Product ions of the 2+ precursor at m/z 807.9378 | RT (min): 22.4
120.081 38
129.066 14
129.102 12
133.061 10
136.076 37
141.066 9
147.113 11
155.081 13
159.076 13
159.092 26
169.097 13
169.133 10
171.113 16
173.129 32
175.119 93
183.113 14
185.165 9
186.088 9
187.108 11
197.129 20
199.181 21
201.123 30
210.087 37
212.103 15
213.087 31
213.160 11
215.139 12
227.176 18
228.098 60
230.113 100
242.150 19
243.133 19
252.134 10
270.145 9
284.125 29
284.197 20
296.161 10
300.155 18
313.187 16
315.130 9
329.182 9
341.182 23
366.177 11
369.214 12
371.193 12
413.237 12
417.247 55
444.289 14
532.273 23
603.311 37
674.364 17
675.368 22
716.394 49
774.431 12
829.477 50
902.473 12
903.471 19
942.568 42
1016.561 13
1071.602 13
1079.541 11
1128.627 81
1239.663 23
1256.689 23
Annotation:
175.119  y1
1128.627  y10
228.098  b3-H2O
417.247  y3
829.477  y7
716.394  y6
942.568  y8
603.311  y5
1239.663  y11-NH3
341.182  b4-H2O
532.273  y4
1256.689  y11
300.155  int GEL
1071.602  y9
159.076  b2
413.237  int GELL
329.182  int SLQ
315.130  int QGE
141.066  b2-H2O
Peptide: GTSLQGELLLADLER
Certainty: very strong, 99%
Modified residues: none
Precursor error: -0.9 ppm
Explained intensity: 43%
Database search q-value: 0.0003

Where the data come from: Proteins were proteolysed with trypsin. How were the spectra acquired? On Q Exactive, using HCD.